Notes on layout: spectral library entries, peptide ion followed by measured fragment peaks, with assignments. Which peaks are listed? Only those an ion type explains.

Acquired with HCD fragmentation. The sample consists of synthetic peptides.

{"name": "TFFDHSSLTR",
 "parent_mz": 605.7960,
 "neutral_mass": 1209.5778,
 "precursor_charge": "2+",
 "msms": [[110.071,16,"imm H"],[120.081,29,"imm F"],[158.093,3,"y1-NH3"],[175.119,14,"y1"],[221.128,100,"a2"],[225.098,7,"internal-HS"],[235.108,2,"internal-FD-CO"],[249.123,23,"b2"],[253.093,8,"internal-DH"],[259.140,4,"y2-NH3"],[263.103,2,"internal-FD"],[267.149,5,"internal-FF-CO"],[276.167,4,"y2"],[295.146,1,"internal-FF"],[340.126,2,"internal-DHS"],[341.685,10,"y6-H2O^2"],[350.690,25,"y6^2"],[378.181,1,"b3-H2O"],[389.251,3,"y3"],[399.198,7,"y7-H2O^2"],[400.161,5,"internal-FDH"],[408.204,9,"y7^2"],[410.171,2,"internal-FFD"],[458.270,1,"y4-H2O"],[472.732,9,"y8-H2O^2"],[476.283,14,"y4"],[481.738,15,"y8^2"],[487.192,2,"internal-FDHS"],[545.301,3,"y5-H2O"],[546.272,3,"y9-H2O^2"],[555.273,10,"y9^2"],[563.315,45,"y5"],[648.281,2,"b5"],[682.359,4,"y6-H2O"],[683.350,4,"y6-NH3"],[700.374,53,"y6"],[797.391,2,"y7-H2O"],[798.372,2,"y7-NH3"],[804.332,1,"b7-H2O"],[815.401,30,"y7"],[944.462,4,"y8-H2O"],[945.452,2,"y8-NH3"],[962.469,37,"y8"],[1109.541,2,"y9"]]}
Reliability: confident

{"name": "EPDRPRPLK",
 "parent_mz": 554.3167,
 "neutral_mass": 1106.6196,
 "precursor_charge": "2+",
 "msms": [[129.102,12,"y1-H2O"],[130.086,8,"y1-NH3"],[147.113,10,"y1"],[209.091,8,"b2-H2O"],[254.160,6,"internal-RP"],[260.196,3,"y2"],[357.250,15,"y3"],[367.189,5,"b6-H2O^2"],[375.241,12,"y6-NH3^2"],[376.197,5,"b6^2"],[383.755,70,"y6^2"],[424.724,6,"b7^2"],[432.755,6,"y7-NH3^2"],[441.271,4,"y7^2"],[480.218,13,"b4-H2O"],[480.788,4,"y8-H2O^2"],[481.269,62,"b8^2"],[489.796,100,"y8^2"],[498.232,4,"b4"],[545.311,81,"precursor-H2O^2"],[593.376,5,"y5-NH3"],[610.403,31,"y5"],[734.353,5,"b6-NH3"],[749.479,5,"y6-NH3"],[751.379,5,"b6"],[864.509,4,"y7-NH3"],[944.483,4,"b8-NH3"]]}
Reliability: confident

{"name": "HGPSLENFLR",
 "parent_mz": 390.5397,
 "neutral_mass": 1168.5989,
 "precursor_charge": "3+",
 "msms": [[102.055,39,"imm E"],[110.071,84,"imm H"],[120.081,75,"imm F"],[158.093,18,"y1-NH3"],[167.092,15,"a2"],[175.119,100,"y1"],[195.088,70,"b2"],[288.203,41,"y2"],[361.162,54,"b4-H2O"],[379.172,41,"b4"],[435.272,48,"y3"],[532.293,19,"y4-NH3"],[549.317,58,"y4"],[661.330,18,"y5-NH3"]]}
Reliability: confident